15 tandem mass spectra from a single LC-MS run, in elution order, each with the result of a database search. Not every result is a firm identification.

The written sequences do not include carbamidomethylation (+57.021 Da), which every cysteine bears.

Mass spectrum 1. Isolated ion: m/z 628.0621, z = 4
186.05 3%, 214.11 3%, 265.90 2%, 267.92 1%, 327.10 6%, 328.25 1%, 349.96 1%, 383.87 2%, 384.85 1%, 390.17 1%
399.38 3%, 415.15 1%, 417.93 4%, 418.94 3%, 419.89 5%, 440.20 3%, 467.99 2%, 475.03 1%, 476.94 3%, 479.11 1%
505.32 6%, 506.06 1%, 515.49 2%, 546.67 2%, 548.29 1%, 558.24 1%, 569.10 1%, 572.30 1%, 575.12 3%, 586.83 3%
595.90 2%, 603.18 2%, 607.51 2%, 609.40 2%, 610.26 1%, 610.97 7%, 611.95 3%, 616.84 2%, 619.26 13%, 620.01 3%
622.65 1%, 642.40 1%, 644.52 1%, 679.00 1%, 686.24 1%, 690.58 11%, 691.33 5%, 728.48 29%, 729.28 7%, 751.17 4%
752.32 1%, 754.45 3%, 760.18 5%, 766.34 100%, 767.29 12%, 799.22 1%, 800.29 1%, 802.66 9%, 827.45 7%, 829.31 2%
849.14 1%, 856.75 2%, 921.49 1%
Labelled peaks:
ion	m/z
a2	186.05
b2	214.11
b3	327.10
b4	440.20
y9++	505.32
y10++	586.83
y18+++	690.58
y19+++	728.48
b13++	751.17
y20+++	766.34
Possible sequences:
- NVIIWGNHSSTQYPDVN[+0.9840]HATVR | fair, 80%
Neutral mass: 2508.219 Da

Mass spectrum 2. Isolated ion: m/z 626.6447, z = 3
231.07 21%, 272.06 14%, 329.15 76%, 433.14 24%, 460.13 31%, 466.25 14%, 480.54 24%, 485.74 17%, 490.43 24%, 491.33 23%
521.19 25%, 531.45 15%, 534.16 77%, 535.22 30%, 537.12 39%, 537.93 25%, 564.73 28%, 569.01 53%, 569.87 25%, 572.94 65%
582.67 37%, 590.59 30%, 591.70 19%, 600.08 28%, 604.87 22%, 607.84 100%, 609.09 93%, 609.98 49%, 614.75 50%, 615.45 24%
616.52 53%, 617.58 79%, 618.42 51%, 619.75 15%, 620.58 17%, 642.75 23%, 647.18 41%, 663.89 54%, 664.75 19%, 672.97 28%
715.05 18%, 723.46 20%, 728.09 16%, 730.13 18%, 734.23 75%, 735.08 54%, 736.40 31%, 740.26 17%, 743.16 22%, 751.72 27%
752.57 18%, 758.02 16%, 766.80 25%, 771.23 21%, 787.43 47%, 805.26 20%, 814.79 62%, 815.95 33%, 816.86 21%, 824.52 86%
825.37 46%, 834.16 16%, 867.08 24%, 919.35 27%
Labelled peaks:
ion	m/z
b2	231.07
y4	433.14
y9++	460.13
b8++	480.54
y5	534.16
y5 isotope	535.22
b9++	537.12
b10++	572.94
b11++	616.52
prec-H2O+++	620.58
y6	647.18
b12++	672.97
b13++	723.46
y7	734.23
y14++	743.16
y8	805.26
y15++	824.52
y9	919.35
Possible sequences:
- MVYAHFPINASITN[+0.9840]GNK | fair, 80%
- MVYAHFPINASITNGN[+0.9840]K | speculative, 15%
Neutral mass: 1876.912 Da

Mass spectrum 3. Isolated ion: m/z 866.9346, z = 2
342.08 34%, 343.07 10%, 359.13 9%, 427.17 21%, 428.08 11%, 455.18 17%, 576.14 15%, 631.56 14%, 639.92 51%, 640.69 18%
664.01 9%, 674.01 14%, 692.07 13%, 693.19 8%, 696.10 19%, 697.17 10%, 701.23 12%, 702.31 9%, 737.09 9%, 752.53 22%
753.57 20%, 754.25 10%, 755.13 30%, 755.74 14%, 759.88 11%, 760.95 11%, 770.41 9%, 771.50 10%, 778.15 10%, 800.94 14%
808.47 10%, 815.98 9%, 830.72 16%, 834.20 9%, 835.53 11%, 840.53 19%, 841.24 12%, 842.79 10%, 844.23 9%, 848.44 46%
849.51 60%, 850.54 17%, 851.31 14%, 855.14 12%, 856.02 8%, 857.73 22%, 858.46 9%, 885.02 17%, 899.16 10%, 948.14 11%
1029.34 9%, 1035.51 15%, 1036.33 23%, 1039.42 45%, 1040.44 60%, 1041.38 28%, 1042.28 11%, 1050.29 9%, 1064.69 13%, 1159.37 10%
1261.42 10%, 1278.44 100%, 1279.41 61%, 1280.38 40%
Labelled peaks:
ion	m/z
b3	342.08
a4	427.17
b4	455.18
y6	576.14
y12++	639.92
b7	770.41
y8	849.51
y8 isotope	850.54
prec-H2O++	857.73
y10	1050.29
y12-NH3	1261.42
y12	1278.44
y12 isotope	1279.41
Possible sequences:
- LIDIPMSNCIN[+0.9840]SGIGK | speculative, 35%
- LIDIPMSN[+0.9840]CINSGIGK | speculative, 25%
Neutral mass: 1731.855 Da

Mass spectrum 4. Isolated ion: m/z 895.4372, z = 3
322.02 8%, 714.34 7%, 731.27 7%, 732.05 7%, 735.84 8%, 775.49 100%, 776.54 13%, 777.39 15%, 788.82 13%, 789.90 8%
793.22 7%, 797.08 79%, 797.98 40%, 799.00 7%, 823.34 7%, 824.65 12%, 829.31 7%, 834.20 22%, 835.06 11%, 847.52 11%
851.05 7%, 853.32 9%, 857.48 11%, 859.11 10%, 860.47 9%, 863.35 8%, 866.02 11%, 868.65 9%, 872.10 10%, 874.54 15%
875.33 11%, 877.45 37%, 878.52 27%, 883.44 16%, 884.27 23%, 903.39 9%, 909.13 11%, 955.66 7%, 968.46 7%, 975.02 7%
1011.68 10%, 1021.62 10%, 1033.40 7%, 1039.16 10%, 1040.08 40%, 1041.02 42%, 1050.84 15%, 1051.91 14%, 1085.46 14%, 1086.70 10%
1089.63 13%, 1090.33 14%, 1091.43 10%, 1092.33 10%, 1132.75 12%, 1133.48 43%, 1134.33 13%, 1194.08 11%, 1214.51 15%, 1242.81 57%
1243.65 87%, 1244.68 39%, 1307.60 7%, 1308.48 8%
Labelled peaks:
ion	m/z
y7	793.22
y23+++	829.31
y15-H2O++	859.11
y24+++	872.10
y17++	968.46
y18++	1011.68
y9	1021.62
y19++	1040.08
y20++	1089.63
y21++	1133.48
y22++	1214.51
y23++	1242.81
b13	1307.60
Possible sequences:
- AQGYSVGSSLVEEDKLDLAN[+0.9840]SLMEK | good, 85%
Neutral mass: 2683.290 Da

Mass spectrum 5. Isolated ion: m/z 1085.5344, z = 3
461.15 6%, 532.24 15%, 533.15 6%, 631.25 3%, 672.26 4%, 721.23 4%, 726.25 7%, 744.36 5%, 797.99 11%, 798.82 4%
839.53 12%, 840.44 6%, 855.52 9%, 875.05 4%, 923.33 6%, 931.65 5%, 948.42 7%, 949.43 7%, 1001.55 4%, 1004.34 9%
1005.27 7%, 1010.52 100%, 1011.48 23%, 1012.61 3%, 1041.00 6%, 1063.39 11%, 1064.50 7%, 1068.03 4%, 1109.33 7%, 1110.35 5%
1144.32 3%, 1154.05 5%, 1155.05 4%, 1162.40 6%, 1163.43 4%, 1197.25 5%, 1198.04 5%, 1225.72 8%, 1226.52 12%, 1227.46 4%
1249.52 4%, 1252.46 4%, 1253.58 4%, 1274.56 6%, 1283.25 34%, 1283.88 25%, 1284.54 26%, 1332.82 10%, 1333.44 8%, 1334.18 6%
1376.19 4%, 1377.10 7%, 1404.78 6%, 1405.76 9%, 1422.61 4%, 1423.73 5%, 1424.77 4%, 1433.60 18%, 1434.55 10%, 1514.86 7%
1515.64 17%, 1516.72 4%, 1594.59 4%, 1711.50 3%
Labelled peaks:
ion	m/z
y6	532.24
y6 isotope	533.15
y7	631.25
b7-H2O	672.26
y8	744.36
y16++	839.53
y17++	875.05
y10	948.42
y30+++	1010.52
y11	1063.39
y11 isotope	1064.50
b22++	1154.05
y23++	1197.25
y24++	1225.72
y25++	1283.25
y26++	1332.82
y27++	1376.19
y28++	1404.78
y29++	1433.60
y30++	1514.86
Possible sequences:
- IIYGGSVN[+0.9840]GGNCAELAKEEDIDGFLVGGASLK | good, 90%
Neutral mass: 3253.581 Da

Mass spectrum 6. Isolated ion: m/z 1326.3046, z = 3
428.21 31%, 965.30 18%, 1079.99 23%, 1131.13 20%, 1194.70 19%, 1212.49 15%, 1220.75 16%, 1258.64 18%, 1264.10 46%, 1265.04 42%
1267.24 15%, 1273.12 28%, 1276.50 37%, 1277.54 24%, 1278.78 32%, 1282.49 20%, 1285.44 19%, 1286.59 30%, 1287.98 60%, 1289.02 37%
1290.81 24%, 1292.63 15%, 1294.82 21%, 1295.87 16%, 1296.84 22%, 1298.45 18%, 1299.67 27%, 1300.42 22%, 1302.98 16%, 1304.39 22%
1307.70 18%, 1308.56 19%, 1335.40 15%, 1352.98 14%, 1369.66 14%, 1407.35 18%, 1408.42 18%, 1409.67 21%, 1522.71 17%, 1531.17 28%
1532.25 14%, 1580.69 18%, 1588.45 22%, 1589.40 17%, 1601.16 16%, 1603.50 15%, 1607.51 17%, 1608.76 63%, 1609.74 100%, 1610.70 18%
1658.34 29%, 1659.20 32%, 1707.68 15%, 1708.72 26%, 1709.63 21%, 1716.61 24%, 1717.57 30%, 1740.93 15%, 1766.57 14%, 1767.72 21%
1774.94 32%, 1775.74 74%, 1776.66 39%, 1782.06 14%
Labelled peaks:
ion	m/z
y4	428.21
b17++	965.30
y22++	1194.70
y34+++	1264.10
y23-H2O++	1267.24
y23++	1276.50
b23++	1285.44
y35+++	1287.98
y12	1335.40
y25++	1409.67
y27++	1531.17
y28++	1580.69
y15	1607.51
y29++	1608.76
y30++	1658.34
y31++	1707.68
b15	1716.61
b15 isotope	1717.57
b32++	1774.94
Possible sequences:
- DAPMFVVGVNEHEYKPDLDIVSNASCTTNCLAPLAK selected as M+1 | tentative, 50%
- DAPMFVVGVNEHEYKPDLDIVSN[+0.9840]ASCTTNCLAPLAK | speculative, 20%
- DAPMFVVGVNEHEYKPDLDIVSNASCTTN[+0.9840]CLAPLAK | speculative, 15%
Neutral mass: 3975.892 Da (M+1 peak)

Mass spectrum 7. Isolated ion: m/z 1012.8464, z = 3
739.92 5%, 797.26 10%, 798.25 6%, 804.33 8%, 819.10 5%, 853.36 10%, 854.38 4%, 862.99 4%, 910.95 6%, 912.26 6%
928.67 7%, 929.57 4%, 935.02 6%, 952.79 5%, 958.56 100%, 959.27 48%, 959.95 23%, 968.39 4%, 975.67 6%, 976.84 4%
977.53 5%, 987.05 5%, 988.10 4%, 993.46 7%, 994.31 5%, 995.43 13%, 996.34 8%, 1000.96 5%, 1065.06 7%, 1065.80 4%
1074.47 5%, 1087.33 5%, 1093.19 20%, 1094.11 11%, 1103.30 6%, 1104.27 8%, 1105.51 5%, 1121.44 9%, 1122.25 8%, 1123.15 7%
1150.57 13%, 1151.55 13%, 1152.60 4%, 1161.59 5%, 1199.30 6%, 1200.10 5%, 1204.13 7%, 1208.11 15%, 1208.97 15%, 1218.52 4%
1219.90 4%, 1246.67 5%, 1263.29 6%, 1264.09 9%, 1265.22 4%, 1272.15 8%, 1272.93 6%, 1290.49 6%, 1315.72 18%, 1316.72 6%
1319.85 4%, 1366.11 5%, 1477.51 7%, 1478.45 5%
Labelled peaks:
ion	m/z
y7	797.26
y7 isotope	798.25
y14++	804.33
y15++	853.36
y8	912.26
y17++	958.56
y20++	1093.19
b11	1121.44
y21++	1150.57
y22++	1208.11
b12	1218.52
y23++	1272.15
y24++	1315.72
y25++	1366.11
Possible sequences:
- YAATSQDN[+0.9840]GLVPIVEPEILLDGEHGIER | firm, 98%
Neutral mass: 3035.517 Da

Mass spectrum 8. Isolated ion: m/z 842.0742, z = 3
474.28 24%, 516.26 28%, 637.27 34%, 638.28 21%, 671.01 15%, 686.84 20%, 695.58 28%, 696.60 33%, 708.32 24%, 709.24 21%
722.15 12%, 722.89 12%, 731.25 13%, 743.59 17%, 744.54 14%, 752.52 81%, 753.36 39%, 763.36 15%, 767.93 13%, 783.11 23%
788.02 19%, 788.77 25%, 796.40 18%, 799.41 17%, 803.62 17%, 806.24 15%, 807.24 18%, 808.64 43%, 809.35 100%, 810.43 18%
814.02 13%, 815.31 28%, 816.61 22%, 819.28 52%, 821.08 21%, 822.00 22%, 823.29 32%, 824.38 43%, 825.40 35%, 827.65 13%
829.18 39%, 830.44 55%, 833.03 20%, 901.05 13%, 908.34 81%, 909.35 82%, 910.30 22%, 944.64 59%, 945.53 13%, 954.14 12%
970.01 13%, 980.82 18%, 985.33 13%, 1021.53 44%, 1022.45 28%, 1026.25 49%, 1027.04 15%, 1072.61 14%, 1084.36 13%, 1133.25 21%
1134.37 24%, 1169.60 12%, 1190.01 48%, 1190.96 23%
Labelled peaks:
ion	m/z
y4	474.28
y5	637.27
b12-H2O++	686.84
y6	708.32
b13++	752.52
b14++	809.35
y8	908.34
b16++	909.35
b17++	944.64
y9	1021.53
y9 isotope	1022.45
b18++	1026.25
b20++	1133.25
b21++	1190.01
Possible sequences:
- MIHN[+0.9840]GIEYGDMQLIAEAYDVLK | fair, 80%
Neutral mass: 2523.201 Da

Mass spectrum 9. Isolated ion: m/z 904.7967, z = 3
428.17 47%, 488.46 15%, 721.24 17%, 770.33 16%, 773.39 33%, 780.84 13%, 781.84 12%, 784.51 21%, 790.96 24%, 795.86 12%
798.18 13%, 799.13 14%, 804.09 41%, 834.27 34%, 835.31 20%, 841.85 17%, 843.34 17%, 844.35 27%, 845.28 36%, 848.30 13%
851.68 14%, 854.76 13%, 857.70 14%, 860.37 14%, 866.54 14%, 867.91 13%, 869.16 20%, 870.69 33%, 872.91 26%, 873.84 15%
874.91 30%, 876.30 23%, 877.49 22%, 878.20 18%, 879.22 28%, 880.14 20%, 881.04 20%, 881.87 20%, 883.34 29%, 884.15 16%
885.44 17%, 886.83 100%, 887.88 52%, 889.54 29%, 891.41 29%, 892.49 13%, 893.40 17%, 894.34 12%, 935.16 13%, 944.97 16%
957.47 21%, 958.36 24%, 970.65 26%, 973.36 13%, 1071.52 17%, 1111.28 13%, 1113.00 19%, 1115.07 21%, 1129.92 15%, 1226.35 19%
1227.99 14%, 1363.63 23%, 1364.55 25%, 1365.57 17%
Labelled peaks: none made
Possible sequences: unknown
Neutral mass: 2711.368 Da

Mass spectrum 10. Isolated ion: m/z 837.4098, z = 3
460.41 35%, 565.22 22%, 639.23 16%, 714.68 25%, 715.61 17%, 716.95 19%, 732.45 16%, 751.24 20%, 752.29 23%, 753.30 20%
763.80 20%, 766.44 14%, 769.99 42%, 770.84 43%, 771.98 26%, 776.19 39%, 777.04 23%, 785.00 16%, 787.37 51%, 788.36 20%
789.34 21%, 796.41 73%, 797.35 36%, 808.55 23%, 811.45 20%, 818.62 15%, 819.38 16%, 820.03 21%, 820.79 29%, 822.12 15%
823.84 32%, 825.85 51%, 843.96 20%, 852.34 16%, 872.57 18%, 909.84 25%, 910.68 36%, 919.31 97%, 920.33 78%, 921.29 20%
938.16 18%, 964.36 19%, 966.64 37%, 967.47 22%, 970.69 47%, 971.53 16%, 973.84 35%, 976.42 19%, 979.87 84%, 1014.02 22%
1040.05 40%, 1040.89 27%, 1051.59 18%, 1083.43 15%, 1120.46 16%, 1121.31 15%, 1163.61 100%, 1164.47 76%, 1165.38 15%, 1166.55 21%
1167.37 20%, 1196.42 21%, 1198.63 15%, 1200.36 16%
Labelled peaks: none made
Possible sequences: unassigned
Neutral mass: 2509.208 Da

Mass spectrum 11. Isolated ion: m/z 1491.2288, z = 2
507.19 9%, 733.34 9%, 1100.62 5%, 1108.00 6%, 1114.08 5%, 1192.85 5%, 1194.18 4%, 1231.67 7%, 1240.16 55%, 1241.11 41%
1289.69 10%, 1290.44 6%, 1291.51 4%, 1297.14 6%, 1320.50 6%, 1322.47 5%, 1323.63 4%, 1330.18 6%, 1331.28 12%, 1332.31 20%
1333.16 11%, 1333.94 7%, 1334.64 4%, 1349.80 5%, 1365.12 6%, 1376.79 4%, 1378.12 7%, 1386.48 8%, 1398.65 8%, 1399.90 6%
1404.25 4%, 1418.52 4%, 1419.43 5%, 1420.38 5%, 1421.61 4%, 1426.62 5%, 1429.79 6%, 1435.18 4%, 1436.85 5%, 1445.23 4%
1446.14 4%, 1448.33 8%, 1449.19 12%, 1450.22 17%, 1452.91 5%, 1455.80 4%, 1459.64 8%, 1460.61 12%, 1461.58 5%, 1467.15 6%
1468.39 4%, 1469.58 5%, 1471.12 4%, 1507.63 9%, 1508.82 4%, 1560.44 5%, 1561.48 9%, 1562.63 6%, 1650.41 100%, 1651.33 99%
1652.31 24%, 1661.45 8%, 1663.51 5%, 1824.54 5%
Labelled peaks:
ion	m/z
y5	507.19
y7	733.34
y22++	1240.16
y23++	1289.69
y25++	1398.65
b13	1419.43
b13 isotope	1420.38
y13	1448.33
y14	1561.48
y14 isotope	1562.63
b15	1661.45
Possible sequences:
- IAAFVPNDGCLNFIEENDEVLIAGFGR selected as M+1 | tentative, 50%
Neutral mass: 2980.443 Da (M+1 peak)

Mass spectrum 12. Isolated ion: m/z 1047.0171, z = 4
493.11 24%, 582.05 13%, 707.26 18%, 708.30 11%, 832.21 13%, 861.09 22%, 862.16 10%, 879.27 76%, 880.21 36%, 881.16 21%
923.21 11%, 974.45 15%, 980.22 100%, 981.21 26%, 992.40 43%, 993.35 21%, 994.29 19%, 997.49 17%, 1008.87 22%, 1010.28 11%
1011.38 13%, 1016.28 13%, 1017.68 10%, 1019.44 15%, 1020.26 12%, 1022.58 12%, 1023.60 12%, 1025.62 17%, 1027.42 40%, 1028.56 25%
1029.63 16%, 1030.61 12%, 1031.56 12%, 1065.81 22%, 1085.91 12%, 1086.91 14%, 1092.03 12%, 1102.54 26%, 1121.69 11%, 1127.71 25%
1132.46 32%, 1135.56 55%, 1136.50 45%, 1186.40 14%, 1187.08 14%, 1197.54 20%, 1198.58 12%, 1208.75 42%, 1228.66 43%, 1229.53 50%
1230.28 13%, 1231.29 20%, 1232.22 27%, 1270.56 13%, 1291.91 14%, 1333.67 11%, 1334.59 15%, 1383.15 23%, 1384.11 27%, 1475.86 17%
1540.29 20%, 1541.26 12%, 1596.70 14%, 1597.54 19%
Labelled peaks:
ion	m/z
y5	493.11
y7	707.26
y9	879.27
y9 isotope	880.21
y10-H2O	974.45
y10	992.40
b8	1011.38
b19-H2O++	1027.42
b20++	1085.91
b21++	1135.56
b22++	1228.66
b24++ or y26++	1333.67
b25++	1383.15
b27++	1475.86
b28++	1540.29
b29++	1596.70
Possible sequences:
- FSNYEAWLGDPTHIGPSAQVVWPIVGQEILN[+0.9840]GDVGGGFR selected as M+1 | good, 90%
Neutral mass: 4184.039 Da (M+1 peak)

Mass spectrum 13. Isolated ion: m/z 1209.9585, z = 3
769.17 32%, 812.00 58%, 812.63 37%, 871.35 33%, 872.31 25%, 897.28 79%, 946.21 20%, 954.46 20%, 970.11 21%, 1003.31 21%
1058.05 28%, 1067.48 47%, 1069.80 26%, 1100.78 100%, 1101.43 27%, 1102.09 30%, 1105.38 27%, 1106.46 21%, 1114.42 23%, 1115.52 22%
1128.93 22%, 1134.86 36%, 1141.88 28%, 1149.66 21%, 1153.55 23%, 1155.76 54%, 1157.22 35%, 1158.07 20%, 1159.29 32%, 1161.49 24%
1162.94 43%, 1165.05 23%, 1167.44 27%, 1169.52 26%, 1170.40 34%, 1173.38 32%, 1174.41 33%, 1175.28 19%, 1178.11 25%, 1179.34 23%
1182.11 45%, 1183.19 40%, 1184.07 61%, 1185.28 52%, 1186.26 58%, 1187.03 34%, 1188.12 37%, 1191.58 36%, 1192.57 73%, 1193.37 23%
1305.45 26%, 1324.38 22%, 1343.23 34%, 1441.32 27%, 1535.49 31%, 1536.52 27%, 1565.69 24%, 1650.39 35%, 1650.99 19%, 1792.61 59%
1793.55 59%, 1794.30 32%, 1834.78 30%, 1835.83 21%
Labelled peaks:
ion	m/z
b17++	812.00
b9	954.46
y18++	1003.31
b10 or y20++	1067.48
y34+++	1186.26
y28++	1441.32
b16	1565.69
y16	1792.61
y16 isotope	1793.55
Possible sequences:
- AIMLADMAHISGLVAAGVIPSPFDYADIVTTTTHK selected as M+1 | tentative, 60%
Neutral mass: 3626.854 Da (M+1 peak)

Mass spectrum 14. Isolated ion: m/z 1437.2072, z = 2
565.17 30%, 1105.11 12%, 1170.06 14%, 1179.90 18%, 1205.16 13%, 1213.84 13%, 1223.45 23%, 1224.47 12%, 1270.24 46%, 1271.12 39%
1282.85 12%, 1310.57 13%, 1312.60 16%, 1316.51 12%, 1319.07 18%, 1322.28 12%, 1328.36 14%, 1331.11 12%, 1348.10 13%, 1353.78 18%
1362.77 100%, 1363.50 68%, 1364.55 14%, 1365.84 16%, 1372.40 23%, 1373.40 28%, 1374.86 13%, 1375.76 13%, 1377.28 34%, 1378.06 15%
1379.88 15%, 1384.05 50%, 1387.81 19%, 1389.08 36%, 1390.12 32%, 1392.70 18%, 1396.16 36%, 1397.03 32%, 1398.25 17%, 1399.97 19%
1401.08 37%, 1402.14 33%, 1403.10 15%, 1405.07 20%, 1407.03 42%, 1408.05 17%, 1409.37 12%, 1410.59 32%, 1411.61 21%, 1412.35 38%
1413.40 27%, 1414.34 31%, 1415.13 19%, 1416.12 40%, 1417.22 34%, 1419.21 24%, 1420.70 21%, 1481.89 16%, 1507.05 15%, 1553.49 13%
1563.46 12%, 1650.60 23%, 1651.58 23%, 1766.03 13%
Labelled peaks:
ion	m/z
b6	565.17
b12	1223.45
b12 isotope	1224.47
a13	1282.85
b13	1310.57
y15	1563.46
y16	1650.60
y16 isotope	1651.58
Possible sequences:
- TVPPAVPGIMFLSGGQSEEEATLNLNAM | tentative, 40%
Neutral mass: 2872.400 Da

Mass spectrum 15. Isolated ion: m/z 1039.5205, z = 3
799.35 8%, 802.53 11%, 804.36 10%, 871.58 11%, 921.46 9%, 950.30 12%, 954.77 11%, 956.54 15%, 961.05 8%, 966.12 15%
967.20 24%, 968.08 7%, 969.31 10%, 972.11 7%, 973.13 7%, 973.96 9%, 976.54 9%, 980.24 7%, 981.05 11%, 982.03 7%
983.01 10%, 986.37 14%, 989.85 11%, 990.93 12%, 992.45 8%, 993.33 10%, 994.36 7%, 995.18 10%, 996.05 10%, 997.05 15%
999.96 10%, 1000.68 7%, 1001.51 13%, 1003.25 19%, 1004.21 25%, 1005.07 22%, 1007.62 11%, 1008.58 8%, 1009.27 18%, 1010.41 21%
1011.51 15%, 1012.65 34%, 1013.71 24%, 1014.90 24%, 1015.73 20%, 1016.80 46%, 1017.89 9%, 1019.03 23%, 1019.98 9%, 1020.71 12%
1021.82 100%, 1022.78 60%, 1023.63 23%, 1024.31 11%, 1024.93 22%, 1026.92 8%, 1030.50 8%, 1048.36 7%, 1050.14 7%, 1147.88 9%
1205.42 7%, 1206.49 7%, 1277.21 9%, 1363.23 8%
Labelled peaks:
ion	m/z
y7	804.36
y9-NH3	1001.51
Possible sequences:
- TVPPAVPGIMFLSGGQSEEEATLNLNAMNK selected as M+1 | speculative, 35%
Neutral mass: 3115.540 Da (M+1 peak)

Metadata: Protease for the digest: trypsin. Spectra were acquired by CID fragmentation. Expect fragment mass errors of up to 0.5 m/z.